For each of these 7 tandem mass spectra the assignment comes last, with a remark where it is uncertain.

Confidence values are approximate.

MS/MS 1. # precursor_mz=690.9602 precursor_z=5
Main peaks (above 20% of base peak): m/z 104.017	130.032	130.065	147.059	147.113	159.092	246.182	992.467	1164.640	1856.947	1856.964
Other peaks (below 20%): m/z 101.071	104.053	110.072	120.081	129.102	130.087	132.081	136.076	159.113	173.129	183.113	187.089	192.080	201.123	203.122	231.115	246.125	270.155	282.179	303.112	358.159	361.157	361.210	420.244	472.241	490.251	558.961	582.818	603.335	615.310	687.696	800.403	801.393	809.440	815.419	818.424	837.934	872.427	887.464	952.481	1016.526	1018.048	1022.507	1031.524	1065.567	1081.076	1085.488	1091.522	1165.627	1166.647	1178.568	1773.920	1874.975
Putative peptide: TIREDTVHIVPHEFVTWVLSVC[+71.0371]QSLEDVK (high, 90%)
Source protein: Penicillin V acylase (yxeI, P54948)
Organism: Bacillus subtilis
Measured neutral mass: 3449.765 Da
Ion assignments: y1 +K at 147.113, y2 +V at 246.182, y3 +D at 361.210, y4 +E at 490.251, y5 +L at 603.335, y7 +QS at 818.424, y8 +C[+71.0371] at 992.467, y9 +V at 1091.522, y10 +S at 1178.568, b5 at 615.310, b7 +TV at 815.419, b8 +H at 952.481, b9 +I at 1065.567, b10 +V at 1164.640, b10++ at 582.818, b14++ at 837.934, b14+++ at 558.961, b15 +V at 1773.920, b15++ at 887.464, b16 +T at 1874.975, b17+++ +W at 687.696, y1-H2O at 129.102, y1-NH3 at 130.087, y4-H2O at 472.241, y7-H2O at 800.403, y7-NH3 at 801.393, b16-H2O at 1856.964, b17-NH3++ at 1022.507, internal TV-CO at 173.129, internal TV-H2O at 183.113, internal TV at 201.123, internal C[+71.0371]Q at 303.112, internal LED at 358.159, immonium Q at 101.071, immonium H at 110.072, immonium F at 120.081, immonium W at 159.092

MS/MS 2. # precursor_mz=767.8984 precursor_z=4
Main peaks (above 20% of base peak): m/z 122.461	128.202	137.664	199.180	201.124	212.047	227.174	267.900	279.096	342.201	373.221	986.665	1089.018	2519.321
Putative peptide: ILDINGLYDVPVEPVRGTLTDHYDPTR (low, 60%); or other (low, 40%)
Measured neutral mass: 3067.564 Da
Ion assignments: y3 +PTR at 373.221, b2 +IL at 227.174, b3 +D at 342.201, a2 at 199.180

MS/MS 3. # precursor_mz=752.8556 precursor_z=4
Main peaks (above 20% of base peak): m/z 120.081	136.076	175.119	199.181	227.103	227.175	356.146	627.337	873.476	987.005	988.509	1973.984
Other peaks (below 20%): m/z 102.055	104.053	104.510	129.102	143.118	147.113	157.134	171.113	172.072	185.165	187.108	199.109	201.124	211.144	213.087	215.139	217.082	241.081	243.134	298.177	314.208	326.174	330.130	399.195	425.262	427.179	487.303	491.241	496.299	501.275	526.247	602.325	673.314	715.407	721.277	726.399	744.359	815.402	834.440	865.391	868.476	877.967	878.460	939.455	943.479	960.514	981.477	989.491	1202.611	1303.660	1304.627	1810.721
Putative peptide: APDIEFAATTDPEEAFTDVDFVMAHIR (very high, 99%)
PTMs: none
Formula: C134H198N32O45S
Precursor error: +0.8 ppm
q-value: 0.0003
Source protein: Maltose-6'-phosphate glucosidase (glvA, P54716)
Organism: Bacillus subtilis
Measured neutral mass: 3007.393 Da
Ion assignments: y1 +R at 175.119, y3 +HI at 425.262, y4 +A at 496.299, y5 +M at 627.337, y6 +V at 726.399, y7 +F at 873.476, y8 +D at 988.509, y10 +DV at 1202.611, y11 +T at 1303.660, b5 at 526.247, b6 +F at 673.314, b7 +A at 744.359, b8 +A at 815.402, internal EEA at 330.130, internal PEE at 356.146, immonium E at 102.055, immonium M at 104.053, immonium F at 120.081

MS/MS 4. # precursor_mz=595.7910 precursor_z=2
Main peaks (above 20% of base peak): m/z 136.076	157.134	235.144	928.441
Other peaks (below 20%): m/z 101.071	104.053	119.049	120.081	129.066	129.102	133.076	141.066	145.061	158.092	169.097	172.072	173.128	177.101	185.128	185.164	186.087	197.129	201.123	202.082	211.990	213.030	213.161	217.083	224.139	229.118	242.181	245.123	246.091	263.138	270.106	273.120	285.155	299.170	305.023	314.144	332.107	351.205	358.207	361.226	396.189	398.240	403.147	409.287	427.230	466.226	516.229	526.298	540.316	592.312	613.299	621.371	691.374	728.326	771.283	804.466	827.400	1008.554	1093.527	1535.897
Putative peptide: YVTVDFDGFK (very high, 99%)
PTMs: none
Formula: C57H79N11O17
Precursor error: +1.6 ppm
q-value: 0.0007
Source protein: Polyisoprenyl-teichoic acid--peptidoglycan teichoic acid transferase TagV (tagV, P96499)
Organism: Bacillus subtilis
Measured neutral mass: 1189.567 Da
Ion assignments: y3 +GFK at 351.205, y4 +D at 466.226, y5 +F at 613.299, y6 +D at 728.326, y7 +V at 827.400, y8 +T at 928.441, b2 +YV at 263.138, y1-H2O at 129.102, a2 at 235.144, internal VT-CO at 173.128, internal VT at 201.123, immonium F at 120.081, immonium Y at 136.076

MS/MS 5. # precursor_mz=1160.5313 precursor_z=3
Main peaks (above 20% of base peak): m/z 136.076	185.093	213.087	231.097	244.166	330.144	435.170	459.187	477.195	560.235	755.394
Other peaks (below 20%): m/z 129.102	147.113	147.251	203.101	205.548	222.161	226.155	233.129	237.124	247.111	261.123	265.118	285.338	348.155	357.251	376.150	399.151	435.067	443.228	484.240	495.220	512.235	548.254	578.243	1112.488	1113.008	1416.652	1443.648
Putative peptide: ETYTTPYC[+71.0371]IIATGYYDHPNYMGVPGEDLPK (low, 60%); or other (low, 40%)
Measured neutral mass: 3478.572 Da
Ion assignments: y1 +K at 147.113, y2 +P at 244.166, y3 +L at 357.251, y7 at 755.394, b2 +ET at 231.097, y1-H2O at 129.102, y2-H2O at 226.155, b2-H2O at 213.087, b3-H2O at 376.150, b4-H2O at 477.195, b5-H2O at 578.243, a2 at 203.101, internal PY-CO at 233.129, internal TY-CO at 237.124, internal PY at 261.123, internal TY at 265.118, internal PGED at 399.151, internal PYC[+71.0371] at 435.170, internal PGEDL at 512.235, internal PYC[+71.0371]I at 548.254, immonium Y at 136.076

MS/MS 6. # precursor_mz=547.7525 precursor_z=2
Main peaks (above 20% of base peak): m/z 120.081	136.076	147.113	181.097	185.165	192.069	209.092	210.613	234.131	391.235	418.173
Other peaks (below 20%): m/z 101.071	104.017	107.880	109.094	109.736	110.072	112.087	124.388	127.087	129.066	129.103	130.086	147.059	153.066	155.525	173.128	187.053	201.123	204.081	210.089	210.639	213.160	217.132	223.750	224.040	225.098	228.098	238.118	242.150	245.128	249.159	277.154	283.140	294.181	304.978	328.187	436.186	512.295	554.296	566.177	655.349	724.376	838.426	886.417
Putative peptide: [-17.0265]-QPGC[+71.0371]TYPFK (high, 90%)
Source protein: Single-stranded-DNA-specific exonuclease RecJ (recJ, O32044)
Organism: Bacillus subtilis
Measured neutral mass: 1093.490 Da
Ion assignments: y1 +K at 147.113, y2 +F at 294.181, y3 +P at 391.235, y4 +Y at 554.296, y5 +T at 655.349, y7 +GC[+71.0371] at 886.417, b2 +[-17.0265]-QP at 209.092, y1-H2O at 129.103, y1-NH3 at 130.086, y2-NH3 at 277.154, a2 at 181.097, a3 at 238.118, internal PF-CO at 217.132, internal PF at 245.128, immonium Q at 101.071, immonium F at 120.081, immonium Y at 136.076

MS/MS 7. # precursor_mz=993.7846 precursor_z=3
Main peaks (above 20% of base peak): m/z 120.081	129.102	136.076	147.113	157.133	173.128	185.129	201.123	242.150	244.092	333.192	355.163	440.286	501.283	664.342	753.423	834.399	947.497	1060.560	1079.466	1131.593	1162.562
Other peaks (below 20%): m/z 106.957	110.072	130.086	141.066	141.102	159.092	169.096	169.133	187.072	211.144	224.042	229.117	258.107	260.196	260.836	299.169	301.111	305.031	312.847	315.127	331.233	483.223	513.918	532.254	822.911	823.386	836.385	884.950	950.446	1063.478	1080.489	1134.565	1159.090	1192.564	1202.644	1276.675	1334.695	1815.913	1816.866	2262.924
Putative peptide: IAGENPDYHTEDLFNAIENGDYPAWK (high, 90%)
PTMs: none
Formula: C134H187N33O45
Precursor error: -1.3 ppm
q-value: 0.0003
Source protein: Vegetative catalase (katA, P26901)
Organism: Bacillus subtilis
Measured neutral mass: 2978.332 Da
Ion assignments: y1 +K at 147.113, y2 +W at 333.192, y4 +PA at 501.283, y5 +Y at 664.342, y7 +GD at 836.385, y8 +N at 950.446, y10 +IE at 1192.564, b2 +IA at 185.129, b3 +G at 242.150, y1-H2O at 129.102, y1-NH3 at 130.086, b19-H2O++ at 1063.478, a2 at 157.133, internal AGE at 258.107, internal NAI at 299.169, immonium H at 110.072, immonium F at 120.081, immonium Y at 136.076, immonium W at 159.092

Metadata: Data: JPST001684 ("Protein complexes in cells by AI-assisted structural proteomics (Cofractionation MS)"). The sample analysed here came from Bacillus subtilis subsp. subtilis str. 168. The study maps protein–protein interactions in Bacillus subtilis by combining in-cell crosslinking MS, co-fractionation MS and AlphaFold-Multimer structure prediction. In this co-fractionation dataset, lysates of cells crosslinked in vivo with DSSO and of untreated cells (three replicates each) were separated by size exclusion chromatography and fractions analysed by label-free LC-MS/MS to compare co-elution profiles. Cleavage enzyme: trypsin. The instrument was Q Exactive.